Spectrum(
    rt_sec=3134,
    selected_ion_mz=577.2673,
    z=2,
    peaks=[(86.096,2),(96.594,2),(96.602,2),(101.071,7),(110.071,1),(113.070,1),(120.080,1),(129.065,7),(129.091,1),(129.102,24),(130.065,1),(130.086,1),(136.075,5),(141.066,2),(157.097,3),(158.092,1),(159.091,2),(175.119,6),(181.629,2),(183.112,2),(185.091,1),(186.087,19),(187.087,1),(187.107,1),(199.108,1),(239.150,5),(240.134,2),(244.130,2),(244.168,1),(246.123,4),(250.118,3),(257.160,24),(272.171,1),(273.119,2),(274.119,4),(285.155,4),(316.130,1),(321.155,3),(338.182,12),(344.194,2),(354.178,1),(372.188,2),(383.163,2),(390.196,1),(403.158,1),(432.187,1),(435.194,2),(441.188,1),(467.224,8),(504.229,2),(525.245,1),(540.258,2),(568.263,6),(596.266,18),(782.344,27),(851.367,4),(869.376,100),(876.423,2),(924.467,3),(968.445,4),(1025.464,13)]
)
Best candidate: GAGVSWEEYR [0.99]
Molecular formula: C51H72N14O17
Mass error: +0.1 ppm
Explained intensity: 87%
Bond coverage: 8 of 9
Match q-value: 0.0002
What each peak is:
  869.376 y6
  782.344 y5
  129.102 int. GV-CO
  257.160 a4
  186.087 b3
  596.266 y4
  1025.464 y8
  338.182 y2
  467.224 y3
  101.071 a2
  129.065 b2
  175.119 y1
  568.263 prec-H2O²⁺
  136.075 immonium Y
  274.119 int. SW
  285.155 b4
  851.367 y6-H2O
  968.445 y7
  246.123 int. SW-CO
  157.097 int. GV
  321.155 y2-NH3
  159.091 immonium W
  372.188 b5
  344.194 a5
  435.194 y6²⁺
  244.130 int. GVS
  504.229 y8-H2O²⁺
  540.258 b6-H2O
  383.163 y5-NH3²⁺
  403.158 int. SWE
  187.107 int. VS
  158.092 a3
  354.178 b5-H2O
  316.130 int. WE

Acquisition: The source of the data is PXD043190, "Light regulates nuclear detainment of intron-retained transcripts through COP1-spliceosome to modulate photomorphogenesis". This sample is of Arabidopsis thaliana origin. Recorded for this sample: genotype: DCS3 overexpression (HA tag); treatment: immunoprecipitation bait DCS3 (HA tag). The digest was prepared with trypsin. Instrument and fragmentation method: Orbitrap Fusion, HCD.